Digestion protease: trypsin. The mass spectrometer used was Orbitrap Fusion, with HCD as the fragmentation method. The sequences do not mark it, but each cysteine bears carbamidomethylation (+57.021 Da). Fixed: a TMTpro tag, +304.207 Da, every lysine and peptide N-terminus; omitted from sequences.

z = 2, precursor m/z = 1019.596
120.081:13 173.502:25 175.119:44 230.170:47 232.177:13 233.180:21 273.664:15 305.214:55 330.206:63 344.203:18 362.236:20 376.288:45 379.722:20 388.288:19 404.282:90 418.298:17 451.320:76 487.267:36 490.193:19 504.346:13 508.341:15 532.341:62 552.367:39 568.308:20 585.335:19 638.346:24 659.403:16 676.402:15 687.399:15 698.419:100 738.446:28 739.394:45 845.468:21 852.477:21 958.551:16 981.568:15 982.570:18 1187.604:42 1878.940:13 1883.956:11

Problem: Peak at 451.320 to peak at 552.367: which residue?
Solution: The gap comes to 101.047. The residue that fits is threonine (T), residue mass 101.048.

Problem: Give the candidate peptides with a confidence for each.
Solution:
1) VQPSELVGSVWTK, probability 0.99

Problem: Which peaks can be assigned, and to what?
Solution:
b4-H2O: 698.42
b1: 404.28
y1: 451.32
b2: 532.34
cleaved tag: 305.21
a1: 376.29
y2: 552.37
y3: 738.45
b5: 845.47
y6 isotope: 982.57
b6: 958.55
y6: 981.57
a2: 504.35

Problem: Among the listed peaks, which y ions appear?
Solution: y1, y2, y3 and y6.

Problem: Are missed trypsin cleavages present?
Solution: Missed cleavages: none.

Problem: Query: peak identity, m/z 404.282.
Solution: What appears at m/z 404.282 is b1, namely the first residue (V), charge 1+.

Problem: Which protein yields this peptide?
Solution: SOS Ras/Rho guanine nucleotide exchange factor 2 (Sos2, A0ABK0M1M3), residues 900 to 912 (shared; other genes: 1).